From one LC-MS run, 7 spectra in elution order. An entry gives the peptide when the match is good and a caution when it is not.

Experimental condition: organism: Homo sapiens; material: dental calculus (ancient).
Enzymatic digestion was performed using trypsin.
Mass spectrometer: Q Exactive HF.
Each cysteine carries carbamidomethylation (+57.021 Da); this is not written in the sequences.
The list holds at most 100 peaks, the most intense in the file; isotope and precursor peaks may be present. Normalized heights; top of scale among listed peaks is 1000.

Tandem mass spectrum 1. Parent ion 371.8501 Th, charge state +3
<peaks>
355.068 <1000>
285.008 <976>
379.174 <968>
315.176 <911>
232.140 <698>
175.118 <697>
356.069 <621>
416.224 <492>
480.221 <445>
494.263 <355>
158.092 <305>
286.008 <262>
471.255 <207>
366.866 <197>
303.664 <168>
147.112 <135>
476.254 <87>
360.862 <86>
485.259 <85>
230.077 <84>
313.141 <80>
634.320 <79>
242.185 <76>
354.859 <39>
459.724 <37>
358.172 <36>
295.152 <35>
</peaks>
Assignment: unknown
Precursor neutral mass: 1112.528 Da

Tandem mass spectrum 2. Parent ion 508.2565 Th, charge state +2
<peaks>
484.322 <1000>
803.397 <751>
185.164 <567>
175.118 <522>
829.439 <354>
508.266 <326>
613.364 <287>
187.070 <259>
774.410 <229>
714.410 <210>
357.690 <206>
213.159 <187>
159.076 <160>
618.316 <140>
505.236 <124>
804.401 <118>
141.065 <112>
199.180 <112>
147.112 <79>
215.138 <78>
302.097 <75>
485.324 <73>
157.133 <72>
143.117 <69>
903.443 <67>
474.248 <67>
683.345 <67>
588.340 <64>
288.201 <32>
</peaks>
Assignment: ADDTEPVIR 95%
Precursor neutral mass: 1014.498 Da
Ions assigned: 175.118 (y1) | 288.201 (y2) | 484.322 (y4) | 613.364 (y5) | 714.410 (y6) | 829.439 (y7) | 187.070 (b2) | 302.097 (b3) | 159.076 (a2) | 185.164 (internal VI-28) | 213.159 (internal VI) | 485.324 (y4 13C)

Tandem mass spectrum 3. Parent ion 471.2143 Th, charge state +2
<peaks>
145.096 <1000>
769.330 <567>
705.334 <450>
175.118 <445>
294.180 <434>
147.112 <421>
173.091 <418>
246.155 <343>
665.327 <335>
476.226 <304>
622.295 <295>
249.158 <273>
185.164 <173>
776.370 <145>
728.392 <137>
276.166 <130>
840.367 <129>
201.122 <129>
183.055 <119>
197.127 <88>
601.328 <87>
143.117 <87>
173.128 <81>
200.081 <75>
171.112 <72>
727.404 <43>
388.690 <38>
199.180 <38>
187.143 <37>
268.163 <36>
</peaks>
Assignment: none found
Precursor neutral mass: 940.414 Da

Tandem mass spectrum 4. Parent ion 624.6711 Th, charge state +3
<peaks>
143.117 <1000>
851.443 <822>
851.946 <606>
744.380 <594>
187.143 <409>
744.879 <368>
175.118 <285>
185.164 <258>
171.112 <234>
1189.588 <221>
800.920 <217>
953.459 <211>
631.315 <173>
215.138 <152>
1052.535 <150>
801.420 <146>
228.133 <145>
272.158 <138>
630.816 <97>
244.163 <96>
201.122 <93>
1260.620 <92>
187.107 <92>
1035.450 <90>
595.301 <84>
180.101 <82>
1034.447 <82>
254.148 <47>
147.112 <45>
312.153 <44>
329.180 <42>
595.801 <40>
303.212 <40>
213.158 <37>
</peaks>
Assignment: GITINIAHVEYQTEKR 99%
Precursor neutral mass: 1870.991 Da
Ions assigned: 175.118 (y1) | 303.212 (y2) | 953.459 (y7) | 1052.535 (y8) | 1189.588 (y9) | 595.301 (y9^2+) | 1260.620 (y10) | 630.816 (y10^2+) | 744.380 (y12^2+) | 800.920 (y13^2+) | 851.443 (y14^2+) | 171.112 (b2) | 272.158 (b3) | 254.148 (b3-18) | 143.117 (a2) | 244.163 (a3) | 187.143 (internal IT-28) | 215.138 (internal IT) | 228.133 (internal IN) | 329.180 (internal TIN) | 595.801 (y9^2+ 13C) | 744.879 (y12^2+ 13C) | 801.420 (y13^2+ 13C) | 851.946 (y14^2+ 13C)

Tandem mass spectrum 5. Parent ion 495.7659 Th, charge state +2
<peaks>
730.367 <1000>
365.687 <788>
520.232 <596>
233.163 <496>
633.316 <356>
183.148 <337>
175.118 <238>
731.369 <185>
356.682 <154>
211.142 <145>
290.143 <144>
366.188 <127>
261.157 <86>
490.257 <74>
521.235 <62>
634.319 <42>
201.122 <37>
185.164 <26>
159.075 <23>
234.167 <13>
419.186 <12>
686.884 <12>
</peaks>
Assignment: LFPLTEDR 95%
Precursor neutral mass: 989.517 Da
Ions assigned: 175.118 (y1) | 290.143 (y2) | 419.186 (y3) | 520.232 (y4) | 633.316 (y5) | 730.367 (y6) | 365.687 (y6^2+) | 261.157 (b2) | 356.682 (y6-18^2+) | 233.163 (a2) | 183.148 (internal PL-28) | 211.142 (internal PL) | 234.167 (a2 13C) | 366.188 (y6^2+ 13C) | 521.235 (y4 13C) | 634.319 (y5 13C) | 731.369 (y6 13C)

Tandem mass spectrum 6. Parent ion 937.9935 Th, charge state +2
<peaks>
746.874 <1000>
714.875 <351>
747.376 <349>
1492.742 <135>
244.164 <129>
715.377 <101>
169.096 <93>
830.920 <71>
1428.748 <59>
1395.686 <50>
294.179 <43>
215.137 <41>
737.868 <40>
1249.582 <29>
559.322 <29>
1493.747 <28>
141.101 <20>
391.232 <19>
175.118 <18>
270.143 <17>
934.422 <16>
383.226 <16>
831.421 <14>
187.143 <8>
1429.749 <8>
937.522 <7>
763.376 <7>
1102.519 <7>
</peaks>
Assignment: LTPAPPTGTYLGM[+15.9949]PAFPK 90%
Precursor neutral mass: 1873.972 Da
Ions assigned: 244.164 (y2) | 391.232 (y3) | 559.322 (y5) | 763.376 (y7) | 1395.686 (y13) | 1492.742 (y14) | 746.874 (y14^2+) | 830.920 (y16^2+) | 215.137 (b2) | 383.226 (b4) | 1428.748 (y14-64) | 714.875 (y14-64^2+) | 737.868 (y14-18^2+) | 294.179 (b3-18) | 187.143 (a2) | 141.101 (internal PA-28) | 169.096 (internal PA) | 270.143 (internal TPA) | 715.377 (y14-64^2+ 13C) | 747.376 (y14^2+ 13C) | 831.421 (y16^2+ 13C) | 1429.749 (y14-64 13C) | 1493.747 (y14 13C)

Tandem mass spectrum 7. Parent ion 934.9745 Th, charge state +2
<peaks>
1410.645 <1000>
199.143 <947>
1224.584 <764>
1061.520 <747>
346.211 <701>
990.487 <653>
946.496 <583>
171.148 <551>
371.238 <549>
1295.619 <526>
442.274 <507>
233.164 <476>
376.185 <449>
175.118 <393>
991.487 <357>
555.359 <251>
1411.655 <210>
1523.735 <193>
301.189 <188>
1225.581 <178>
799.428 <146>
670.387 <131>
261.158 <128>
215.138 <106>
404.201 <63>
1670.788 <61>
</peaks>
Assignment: no confident match
Precursor neutral mass: 1867.934 Da